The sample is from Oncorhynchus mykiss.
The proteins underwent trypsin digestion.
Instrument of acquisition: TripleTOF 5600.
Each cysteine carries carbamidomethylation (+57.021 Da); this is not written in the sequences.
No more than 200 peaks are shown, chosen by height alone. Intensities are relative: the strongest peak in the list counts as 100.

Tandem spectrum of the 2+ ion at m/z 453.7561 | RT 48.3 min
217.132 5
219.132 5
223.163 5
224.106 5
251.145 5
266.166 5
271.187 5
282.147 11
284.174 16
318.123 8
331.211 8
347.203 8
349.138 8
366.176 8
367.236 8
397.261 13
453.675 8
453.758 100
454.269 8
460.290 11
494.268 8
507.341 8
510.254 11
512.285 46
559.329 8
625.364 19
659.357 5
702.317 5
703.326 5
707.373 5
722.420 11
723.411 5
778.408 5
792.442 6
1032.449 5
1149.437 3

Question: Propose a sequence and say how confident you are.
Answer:
  (pyro)-QGLLDIHK, probability 0.99

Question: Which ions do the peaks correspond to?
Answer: b3 = 282.147, y2 = 284.174, y3 = 397.261, prec++ = 453.758, y4-H2O = 494.268, b5 = 510.254, y4 = 512.285, y5 = 625.364

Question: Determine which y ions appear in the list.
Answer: y2, y3, y4 and y5.

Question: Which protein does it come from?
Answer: Delta-1-pyrroline-5-carboxylate dehydrogenase, mitochondrial (LOC110528017, A0A8C7S3U5), residues 675 to 682 (other genes whose proteins hold it: 9).

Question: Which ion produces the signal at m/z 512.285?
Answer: At m/z 512.285: y4, corresponding to the last 4 residues (DIHK), charge 1+.

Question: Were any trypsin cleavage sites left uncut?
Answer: None were missed.